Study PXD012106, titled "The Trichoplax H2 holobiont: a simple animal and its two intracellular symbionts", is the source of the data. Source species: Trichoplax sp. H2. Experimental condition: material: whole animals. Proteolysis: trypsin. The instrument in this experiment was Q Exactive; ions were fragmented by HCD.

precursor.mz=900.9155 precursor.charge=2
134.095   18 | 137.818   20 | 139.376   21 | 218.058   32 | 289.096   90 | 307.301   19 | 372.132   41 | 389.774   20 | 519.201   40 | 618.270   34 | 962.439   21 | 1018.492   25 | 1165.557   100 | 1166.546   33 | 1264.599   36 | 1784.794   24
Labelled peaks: y8 1018.492 | y9 +F 1165.557 | y10 +V 1264.599 | b2 +C[+57.0215]G 218.058 | b3 +A 289.096 | b4-H2O 372.132 | b5-H2O 519.201 | b6-H2O 618.270
Call: C[+57.0215]GATFVFTQEQQQEK
Confidence: strong, 90%
Modifications: carbamidomethylation on C1
Chemical formula: C77H117N21O27S
Theoretical neutral mass: 1799.8148 Da
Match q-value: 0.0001
Observed mass: 1799.816 Da
Order not fixed by the main ion series: C1-G2, T4-F5, T8-K15